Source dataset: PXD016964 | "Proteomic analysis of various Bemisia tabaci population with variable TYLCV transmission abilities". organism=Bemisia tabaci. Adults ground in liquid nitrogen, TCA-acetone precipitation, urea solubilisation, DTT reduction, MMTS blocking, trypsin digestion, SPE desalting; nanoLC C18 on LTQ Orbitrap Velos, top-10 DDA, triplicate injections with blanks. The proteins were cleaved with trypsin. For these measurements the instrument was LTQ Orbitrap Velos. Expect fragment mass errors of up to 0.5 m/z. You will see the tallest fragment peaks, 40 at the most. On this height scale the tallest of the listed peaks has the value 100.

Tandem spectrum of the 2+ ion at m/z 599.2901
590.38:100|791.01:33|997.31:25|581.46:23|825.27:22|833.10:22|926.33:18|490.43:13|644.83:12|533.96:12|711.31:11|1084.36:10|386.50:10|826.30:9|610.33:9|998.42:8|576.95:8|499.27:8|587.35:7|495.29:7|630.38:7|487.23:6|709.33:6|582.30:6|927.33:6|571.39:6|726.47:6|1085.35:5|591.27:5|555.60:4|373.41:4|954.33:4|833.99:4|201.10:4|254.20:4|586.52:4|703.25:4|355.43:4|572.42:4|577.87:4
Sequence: ISATNTDSNFK
Confidence: very high
Competing matches: nothing close
Molecular formula: C50H80N14O20
Calculated monoisotopic mass: 1196.5673 Da
From protein: Uncharacterized protein (BEMITA_LOCUS10846, A0A9P0AKB1)
Species: Bemisia tabaci
Observed mass: 1196.566 Da
Residues the ladder does not order: S8-K11
Interpreted peaks:
495.29  y4
610.33  y5 +D
711.31  y6 +T
825.27  y7 +N
926.33  y8 +T
997.31  y9 +A
499.27  y9++
1084.36  y10 +S
201.10  b2 +IS
487.23  b5 +ATN
703.25  b7 +TD
490.43  y9-H2O++
533.96  y10-H2O++
254.20  b3-H2O
571.39  b6-NH3
590.38  precursor-H2O++
826.30  y7 13C
927.33  y8 13C
998.42  y9 13C
1085.35  y10 13C